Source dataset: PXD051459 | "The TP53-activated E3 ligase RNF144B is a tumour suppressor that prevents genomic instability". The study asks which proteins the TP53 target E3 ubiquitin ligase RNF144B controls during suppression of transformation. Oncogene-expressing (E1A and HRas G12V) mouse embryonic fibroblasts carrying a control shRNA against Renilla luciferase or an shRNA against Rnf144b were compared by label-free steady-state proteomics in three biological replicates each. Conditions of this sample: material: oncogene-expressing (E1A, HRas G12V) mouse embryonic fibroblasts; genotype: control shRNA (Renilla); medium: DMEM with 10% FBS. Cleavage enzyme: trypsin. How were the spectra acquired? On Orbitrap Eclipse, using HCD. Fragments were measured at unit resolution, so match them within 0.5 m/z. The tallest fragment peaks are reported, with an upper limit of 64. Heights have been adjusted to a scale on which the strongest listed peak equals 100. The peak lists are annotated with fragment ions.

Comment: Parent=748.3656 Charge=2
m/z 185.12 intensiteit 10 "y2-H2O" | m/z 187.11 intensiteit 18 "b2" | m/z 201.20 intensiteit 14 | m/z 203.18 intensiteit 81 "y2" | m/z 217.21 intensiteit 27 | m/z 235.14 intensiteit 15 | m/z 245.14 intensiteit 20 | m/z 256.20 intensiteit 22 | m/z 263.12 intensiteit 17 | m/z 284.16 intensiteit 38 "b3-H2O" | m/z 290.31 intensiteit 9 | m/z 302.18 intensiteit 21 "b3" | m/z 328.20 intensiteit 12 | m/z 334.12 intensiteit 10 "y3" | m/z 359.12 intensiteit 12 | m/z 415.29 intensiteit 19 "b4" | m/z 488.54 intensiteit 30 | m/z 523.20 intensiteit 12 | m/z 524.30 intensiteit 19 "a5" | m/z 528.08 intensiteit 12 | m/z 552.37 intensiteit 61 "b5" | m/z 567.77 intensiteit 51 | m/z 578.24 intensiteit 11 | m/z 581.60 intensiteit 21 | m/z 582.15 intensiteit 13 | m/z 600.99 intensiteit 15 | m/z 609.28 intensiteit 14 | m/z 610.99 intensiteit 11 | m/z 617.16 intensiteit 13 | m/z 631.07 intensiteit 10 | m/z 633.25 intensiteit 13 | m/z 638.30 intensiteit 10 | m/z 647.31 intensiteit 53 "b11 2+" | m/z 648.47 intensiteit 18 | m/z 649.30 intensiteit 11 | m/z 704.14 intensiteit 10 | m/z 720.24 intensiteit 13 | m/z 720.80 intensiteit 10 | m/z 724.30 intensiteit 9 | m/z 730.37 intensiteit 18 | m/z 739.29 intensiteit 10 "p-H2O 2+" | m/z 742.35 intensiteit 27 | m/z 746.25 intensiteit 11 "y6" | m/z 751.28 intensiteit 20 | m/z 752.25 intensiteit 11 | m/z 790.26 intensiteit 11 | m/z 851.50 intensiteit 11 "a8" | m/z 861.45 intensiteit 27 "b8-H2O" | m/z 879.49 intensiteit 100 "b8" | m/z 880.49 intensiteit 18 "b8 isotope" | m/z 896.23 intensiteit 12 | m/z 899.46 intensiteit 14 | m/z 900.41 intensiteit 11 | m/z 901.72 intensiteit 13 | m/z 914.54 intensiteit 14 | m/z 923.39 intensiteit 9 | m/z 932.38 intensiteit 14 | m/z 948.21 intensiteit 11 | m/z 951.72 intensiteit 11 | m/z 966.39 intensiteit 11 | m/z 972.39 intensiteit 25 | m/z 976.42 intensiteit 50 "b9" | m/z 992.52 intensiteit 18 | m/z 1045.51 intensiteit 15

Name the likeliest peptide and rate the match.
SVDLHPTEPWMLA - confident, 99%